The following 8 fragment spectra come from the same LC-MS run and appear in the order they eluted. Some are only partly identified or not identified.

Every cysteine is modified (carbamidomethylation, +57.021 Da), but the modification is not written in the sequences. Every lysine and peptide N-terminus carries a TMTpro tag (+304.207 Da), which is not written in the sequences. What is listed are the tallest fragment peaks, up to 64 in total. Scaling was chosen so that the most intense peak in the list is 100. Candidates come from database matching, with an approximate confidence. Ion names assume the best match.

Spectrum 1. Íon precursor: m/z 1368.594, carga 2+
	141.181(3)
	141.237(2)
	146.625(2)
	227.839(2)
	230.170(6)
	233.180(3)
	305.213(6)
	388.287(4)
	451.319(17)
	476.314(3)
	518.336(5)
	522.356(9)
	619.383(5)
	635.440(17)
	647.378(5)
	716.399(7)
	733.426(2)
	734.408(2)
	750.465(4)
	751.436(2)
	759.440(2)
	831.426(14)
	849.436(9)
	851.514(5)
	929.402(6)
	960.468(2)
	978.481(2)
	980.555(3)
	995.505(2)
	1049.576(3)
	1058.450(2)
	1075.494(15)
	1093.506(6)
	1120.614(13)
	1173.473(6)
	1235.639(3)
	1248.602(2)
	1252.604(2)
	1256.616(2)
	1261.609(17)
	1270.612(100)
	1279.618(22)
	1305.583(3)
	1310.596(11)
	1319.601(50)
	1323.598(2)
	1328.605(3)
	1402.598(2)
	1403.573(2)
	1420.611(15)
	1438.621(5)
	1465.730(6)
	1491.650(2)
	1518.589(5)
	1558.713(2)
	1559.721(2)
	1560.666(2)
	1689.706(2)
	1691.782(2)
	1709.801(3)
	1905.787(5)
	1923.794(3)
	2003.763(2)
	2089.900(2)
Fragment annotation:
| m/z | ion |
|---|---|
| 451.319 | y1 +K |
| 522.356 | y2 +A |
| 635.440 | y3 +L |
| 750.465 | y4 +D |
| 851.514 | y5 +T |
| 980.555 | y6 +E |
| 518.336 | b2 +GR |
| 647.378 | b3 +E |
| 929.402 | b5 +S(+79.97)D |
| 1058.450 | b6 +E |
| 1173.473 | b7 +D |
| 1403.573 | b9 +TE |
| 1518.589 | b10 +D |
| 1049.576 | y7-H3PO4 |
| 1120.614 | y8-H3PO4 |
| 1235.639 | y9-H3PO4 |
| 1465.730 | y11-H3PO4 |
| 1709.801 | y13-H3PO4 |
| 1905.787 | y14-NH3 |
| 716.399 | b4-H3PO4 |
| 831.426 | b5-H3PO4 |
| 960.468 | b6-H3PO4 |
| 1075.494 | b7-H3PO4 |
| 1305.583 | b9-H3PO4 |
| 1420.611 | b10-H3PO4 |
| 1491.650 | b11-H3PO4 |
| 2003.763 | b15-H3PO4 |
| 619.383 | a3 |
| 1319.601 | precursor-H3PO4 2+ |
| 305.213 | tag ion |
Putative peptide: GRES(+79.97)DEDTEDAS(+79.97)ETDLAK
Assignment confidence: 99%

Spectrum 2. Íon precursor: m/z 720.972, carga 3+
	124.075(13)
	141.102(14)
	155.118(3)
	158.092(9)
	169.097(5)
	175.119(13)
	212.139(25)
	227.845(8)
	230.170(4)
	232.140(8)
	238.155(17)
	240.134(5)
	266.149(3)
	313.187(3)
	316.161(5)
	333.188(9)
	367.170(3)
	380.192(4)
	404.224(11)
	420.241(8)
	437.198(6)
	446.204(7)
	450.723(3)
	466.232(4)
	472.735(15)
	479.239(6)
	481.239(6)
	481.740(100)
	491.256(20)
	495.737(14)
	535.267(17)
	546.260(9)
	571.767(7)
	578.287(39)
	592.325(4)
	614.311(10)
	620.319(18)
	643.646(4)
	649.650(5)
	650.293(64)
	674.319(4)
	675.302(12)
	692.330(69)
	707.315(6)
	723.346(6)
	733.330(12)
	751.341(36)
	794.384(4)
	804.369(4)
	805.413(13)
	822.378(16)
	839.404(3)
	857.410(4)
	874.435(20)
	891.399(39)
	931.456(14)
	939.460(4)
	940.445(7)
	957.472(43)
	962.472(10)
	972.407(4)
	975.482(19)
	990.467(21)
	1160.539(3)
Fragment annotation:
| m/z | ion |
|---|---|
| 175.119 | y1 +R |
| 232.140 | y2 +G |
| 333.188 | y3 +T |
| 404.224 | y4 +A |
| 491.256 | y5 +S |
| 578.287 | y6 +S |
| 692.330 | y7 +N |
| 805.413 | y8 +L |
| 972.407 | y9 +S(+79.97) |
| 420.241 | b1 +D |
| 535.267 | b2 +D |
| 650.293 | b3 +D |
| 751.341 | b4 +T |
| 822.378 | b5 +A |
| 158.092 | y1-NH3 |
| 316.161 | y3-NH3 |
| 674.319 | y7-H2O |
| 675.302 | y7-NH3 |
| 874.435 | y9-H3PO4 |
| 975.482 | y10-H3PO4 |
| 707.315 | y14-H3PO4 2+ |
| 733.330 | b4-H2O |
| 804.369 | b5-H2O |
| 891.399 | b6-H3PO4 |
| 990.467 | b7-H3PO4 |
| 723.346 | a4 |
| 794.384 | a5 |
Putative peptide: DDDTAS(+79.97)VTS(+79.97)LNSSATGR
Assignment confidence: 99%

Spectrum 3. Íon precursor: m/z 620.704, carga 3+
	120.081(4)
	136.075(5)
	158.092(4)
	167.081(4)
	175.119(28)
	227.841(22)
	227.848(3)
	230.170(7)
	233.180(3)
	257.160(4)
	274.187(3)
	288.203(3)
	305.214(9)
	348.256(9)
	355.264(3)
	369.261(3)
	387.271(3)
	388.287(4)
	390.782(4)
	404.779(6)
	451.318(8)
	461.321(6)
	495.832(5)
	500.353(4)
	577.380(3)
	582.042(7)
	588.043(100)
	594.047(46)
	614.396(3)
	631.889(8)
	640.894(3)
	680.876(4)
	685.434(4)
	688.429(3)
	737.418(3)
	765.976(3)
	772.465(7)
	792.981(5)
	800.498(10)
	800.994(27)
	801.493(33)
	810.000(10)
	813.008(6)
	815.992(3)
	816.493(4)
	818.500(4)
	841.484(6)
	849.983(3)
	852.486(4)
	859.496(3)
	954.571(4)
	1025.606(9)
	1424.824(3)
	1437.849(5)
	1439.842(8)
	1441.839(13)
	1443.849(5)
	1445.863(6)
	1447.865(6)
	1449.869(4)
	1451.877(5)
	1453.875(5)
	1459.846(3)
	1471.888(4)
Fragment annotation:
| m/z | ion |
|---|---|
| 175.119 | y1 +R |
| 274.187 | y2 +V |
| 387.271 | y3 +L |
| 500.353 | y4 +L |
| 614.396 | y5 +N |
| 685.434 | y6 +A |
| 772.465 | y7 +S |
| 369.261 | b1 2+ +K |
| 404.779 | b2 2+ +A |
| 461.321 | b3 2+ +I |
| 680.876 | b7 2+ |
| 737.418 | b8 2+ +L |
| 158.092 | y1-NH3 |
| 257.160 | y2-NH3 |
| 841.484 | y8-H3PO4 |
| 954.571 | y9-H3PO4 |
| 1025.606 | y10-H3PO4 |
| 495.832 | b4-H3PO4 2+ |
| 631.889 | b7-H3PO4 2+ |
| 688.429 | b8-H3PO4 2+ |
| 588.043 | precursor-H3PO4 3+ |
| 305.214 | tag ion |
Putative peptide: KAIS(+79.97)SANLLVR
Assignment confidence: 99%

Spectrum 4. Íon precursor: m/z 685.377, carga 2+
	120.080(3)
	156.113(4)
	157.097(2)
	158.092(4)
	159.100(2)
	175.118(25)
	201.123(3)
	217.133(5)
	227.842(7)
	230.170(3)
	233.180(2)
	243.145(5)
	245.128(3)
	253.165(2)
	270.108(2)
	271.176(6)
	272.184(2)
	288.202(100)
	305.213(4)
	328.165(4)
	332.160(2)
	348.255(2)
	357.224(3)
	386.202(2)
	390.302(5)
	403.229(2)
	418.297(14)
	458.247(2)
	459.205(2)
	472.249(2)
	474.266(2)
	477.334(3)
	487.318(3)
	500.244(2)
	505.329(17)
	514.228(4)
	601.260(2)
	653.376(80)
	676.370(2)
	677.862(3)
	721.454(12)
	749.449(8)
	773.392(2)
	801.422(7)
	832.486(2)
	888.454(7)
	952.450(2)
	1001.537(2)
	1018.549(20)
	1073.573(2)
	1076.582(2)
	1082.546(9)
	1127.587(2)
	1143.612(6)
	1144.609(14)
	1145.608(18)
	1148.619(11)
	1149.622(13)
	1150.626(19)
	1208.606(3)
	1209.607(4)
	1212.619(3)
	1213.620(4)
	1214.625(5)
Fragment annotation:
| m/z | ion |
|---|---|
| 175.118 | y1 +R |
| 288.202 | y2 +I |
| 403.229 | y3 +D |
| 474.266 | y4 +A |
| 952.450 | y8 |
| 418.297 | b1 +L |
| 505.329 | b2 +S |
| 749.449 | b4 +PF |
| 1082.546 | b7 +M(+15.99)AD |
| 158.092 | y1-NH3 |
| 271.176 | y2-NH3 |
| 386.202 | y3-NH3 |
| 801.422 | y7-CH4SO |
| 888.454 | y8-CH4SO |
| 487.318 | b2-H2O |
| 832.486 | b5-CH4SO |
| 1018.549 | b7-CH4SO |
| 390.302 | a1 |
| 477.334 | a2 |
| 721.454 | a4 |
| 653.376 | precursor-CH4SO 2+ |
| 676.370 | precursor-H2O 2+ |
| 332.160 | int SPF |
| 120.080 | F immonium |
| 305.213 | tag ion |
Putative peptide: LSPFM(+15.99)ADIR
Assignment confidence: 99%

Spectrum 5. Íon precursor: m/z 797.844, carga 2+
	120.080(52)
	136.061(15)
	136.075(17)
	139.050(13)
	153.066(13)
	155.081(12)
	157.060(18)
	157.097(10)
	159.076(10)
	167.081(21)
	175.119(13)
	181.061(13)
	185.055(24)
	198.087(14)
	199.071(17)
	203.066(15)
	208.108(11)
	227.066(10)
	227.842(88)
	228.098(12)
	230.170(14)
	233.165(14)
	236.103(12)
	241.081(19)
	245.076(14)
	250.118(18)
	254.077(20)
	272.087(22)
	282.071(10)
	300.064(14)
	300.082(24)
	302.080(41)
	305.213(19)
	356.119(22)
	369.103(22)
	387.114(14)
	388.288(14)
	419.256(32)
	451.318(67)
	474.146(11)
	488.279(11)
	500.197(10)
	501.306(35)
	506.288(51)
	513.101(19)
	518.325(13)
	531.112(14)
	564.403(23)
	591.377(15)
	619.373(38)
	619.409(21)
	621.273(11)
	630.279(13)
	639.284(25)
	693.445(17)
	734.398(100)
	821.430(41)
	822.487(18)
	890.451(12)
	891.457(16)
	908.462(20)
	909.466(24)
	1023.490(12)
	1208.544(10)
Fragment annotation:
| m/z | ion |
|---|---|
| 419.256 | b1 +N |
| 506.288 | b2 +S |
| 619.373 | b3 +L |
| 734.398 | b4 +D |
| 821.430 | b5 +S |
| 908.462 | b6 +S |
| 1023.490 | b7 +D |
| 488.279 | b2-H2O |
| 890.451 | b6-H2O |
| 591.377 | a3 |
| 305.213 | tag ion |
Putative peptide: NSLDSSDSDS(+79.97)AL
Assignment confidence: 65%
Lower-ranked matches: NSLDSSDS(+79.97)DSAL (35%)
The peaks do not settle the modification site.

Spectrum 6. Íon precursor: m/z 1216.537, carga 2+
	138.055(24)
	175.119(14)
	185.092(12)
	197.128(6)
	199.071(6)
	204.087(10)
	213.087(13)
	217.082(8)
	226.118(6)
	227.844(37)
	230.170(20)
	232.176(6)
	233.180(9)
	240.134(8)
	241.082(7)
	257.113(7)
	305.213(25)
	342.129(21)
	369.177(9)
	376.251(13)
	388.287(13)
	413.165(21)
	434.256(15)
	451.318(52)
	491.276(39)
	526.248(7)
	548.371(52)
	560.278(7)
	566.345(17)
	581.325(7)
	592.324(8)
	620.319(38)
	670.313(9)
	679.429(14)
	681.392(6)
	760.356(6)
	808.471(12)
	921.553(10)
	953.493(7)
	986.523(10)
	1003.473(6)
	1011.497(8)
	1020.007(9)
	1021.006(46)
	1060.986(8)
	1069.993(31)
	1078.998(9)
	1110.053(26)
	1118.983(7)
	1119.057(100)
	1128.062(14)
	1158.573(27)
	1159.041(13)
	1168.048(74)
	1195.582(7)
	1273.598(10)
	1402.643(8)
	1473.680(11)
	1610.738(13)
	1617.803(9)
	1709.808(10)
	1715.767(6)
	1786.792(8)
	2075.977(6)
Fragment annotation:
| m/z | ion |
|---|---|
| 451.318 | y1 +K |
| 566.345 | y2 +D |
| 679.429 | y3 +I |
| 808.471 | y4 +E |
| 921.553 | y5 +L |
| 376.251 | b1 +A |
| 491.276 | b2 +D |
| 620.319 | b3 +E |
| 592.324 | a3 |
| 305.213 | tag ion |
Putative peptide: ADEPS(+79.97)SEES(+79.97)DLEIDK
Assignment confidence: 35%
Lower-ranked matches: ADEPS(+79.97)S(+79.97)EESDLEIDK (35%); ADEPSS(+79.97)EES(+79.97)DLEIDK (25%)
The peaks do not settle the modification site.

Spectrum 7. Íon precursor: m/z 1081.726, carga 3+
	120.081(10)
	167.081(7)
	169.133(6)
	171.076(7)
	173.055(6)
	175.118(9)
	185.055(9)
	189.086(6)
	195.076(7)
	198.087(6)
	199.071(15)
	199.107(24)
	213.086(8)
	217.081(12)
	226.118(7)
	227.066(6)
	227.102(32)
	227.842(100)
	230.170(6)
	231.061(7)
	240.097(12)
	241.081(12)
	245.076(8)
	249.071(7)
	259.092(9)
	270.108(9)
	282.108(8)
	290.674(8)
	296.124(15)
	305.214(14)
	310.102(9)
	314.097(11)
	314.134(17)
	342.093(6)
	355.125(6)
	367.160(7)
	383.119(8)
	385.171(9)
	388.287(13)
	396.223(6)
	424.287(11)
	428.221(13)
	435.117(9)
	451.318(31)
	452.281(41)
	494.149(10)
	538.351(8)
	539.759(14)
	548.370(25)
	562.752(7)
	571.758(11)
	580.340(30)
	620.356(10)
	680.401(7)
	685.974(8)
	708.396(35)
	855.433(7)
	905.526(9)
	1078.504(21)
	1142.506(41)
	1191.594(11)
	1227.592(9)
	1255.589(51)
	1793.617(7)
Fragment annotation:
| m/z | ion |
|---|---|
| 249.071 | y2 +DD |
| 452.281 | b1 +F |
| 580.340 | b2 +Q |
| 708.396 | b3 +Q |
| 855.433 | b4 +M(+15.99) |
| 1142.506 | b7 +GDD |
| 1255.589 | b8 +L |
| 231.061 | y2-H2O |
| 1078.504 | b7-CH4SO |
| 1191.594 | b8-CH4SO |
| 424.287 | a1 |
| 680.401 | a3 |
| 1227.592 | a8 |
| 435.117 | int M(+15.99)GDD |
| 120.081 | F immonium |
| 305.214 | tag ion |
Putative peptide: FQQM(+15.99)GDDLPES(+79.97)ASESTEESDS(+79.97)EDDD
Assignment confidence: 10%
Lower-ranked matches: FQQM(+15.99)GDDLPES(+79.97)ASESTEES(+79.97)DSEDDD (10%); FQQM(+15.99)GDDLPESASESTEES(+79.97)DS(+79.97)EDDD (10%); FQQM(+15.99)GDDLPESAS(+79.97)ESTEESDS(+79.97)EDDD (10%); something unlisted (60%)
The peaks do not settle the modification site.

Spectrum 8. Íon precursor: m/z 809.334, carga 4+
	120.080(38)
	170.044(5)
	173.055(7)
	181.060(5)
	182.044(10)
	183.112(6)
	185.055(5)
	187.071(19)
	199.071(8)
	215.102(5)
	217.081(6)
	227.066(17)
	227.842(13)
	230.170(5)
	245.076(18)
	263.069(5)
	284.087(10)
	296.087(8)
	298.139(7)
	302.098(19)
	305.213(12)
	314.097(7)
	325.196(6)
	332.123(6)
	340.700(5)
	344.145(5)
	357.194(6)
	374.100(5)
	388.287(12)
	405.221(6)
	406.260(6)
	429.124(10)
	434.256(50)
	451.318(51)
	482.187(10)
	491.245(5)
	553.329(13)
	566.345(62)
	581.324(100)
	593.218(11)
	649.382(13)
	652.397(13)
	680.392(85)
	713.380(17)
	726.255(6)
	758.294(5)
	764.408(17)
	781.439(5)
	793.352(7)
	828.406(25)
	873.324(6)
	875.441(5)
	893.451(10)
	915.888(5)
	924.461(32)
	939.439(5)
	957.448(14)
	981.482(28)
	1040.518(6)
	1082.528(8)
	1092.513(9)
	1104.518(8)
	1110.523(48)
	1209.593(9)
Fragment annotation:
| m/z | ion |
|---|---|
| 451.318 | y1 +K |
| 566.345 | y2 +D |
| 713.380 | y3 +M(+15.99) |
| 357.194 | y3 2+ |
| 828.406 | y4 +D |
| 957.448 | y5 +E |
| 1104.518 | y6 +F |
| 434.256 | b1 +E |
| 581.324 | b2 +F |
| 680.392 | b3 +V |
| 924.461 | b5 +ED |
| 981.482 | b6 +G |
| 1110.523 | b7 +E |
| 1209.593 | b8 +V |
| 649.382 | y3-CH4SO |
| 325.196 | y3-CH4SO 2+ |
| 764.408 | y4-CH4SO |
| 893.451 | y5-CH4SO |
| 939.439 | y5-H2O |
| 1040.518 | y6-CH4SO |
| 1092.513 | b7-H2O |
| 406.260 | a1 |
| 553.329 | a2 |
| 652.397 | a3 |
| 1082.528 | a7 |
| 173.055 | int DG |
| 187.071 | int GE |
| 215.102 | int VD |
| 217.081 | int ED-CO |
| 227.066 | int ED-H2O |
| 245.076 | int ED |
| 263.069 | int DM(+15.99) |
| 284.087 | int EDG-H2O |
| 302.098 | int EDG |
| 344.145 | int VED |
| 120.080 | F immonium |
| 305.213 | tag ion |
Putative peptide: EFVEDGEVDES(+79.97)DIS(+79.97)DFEDM(+15.99)DK
Assignment confidence: 99%

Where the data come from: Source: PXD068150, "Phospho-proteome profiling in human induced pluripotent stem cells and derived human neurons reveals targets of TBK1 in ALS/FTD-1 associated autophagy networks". The sample under study is from Homo sapiens. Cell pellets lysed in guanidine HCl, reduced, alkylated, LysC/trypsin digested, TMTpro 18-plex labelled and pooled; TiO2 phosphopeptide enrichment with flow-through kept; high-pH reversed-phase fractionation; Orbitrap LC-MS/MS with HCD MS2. Sample details: method: TMTpro 18-plex, Orbitrap HCD MS2. Peptides were generated by digestion with trypsin. Fragment ions were generated by HCD.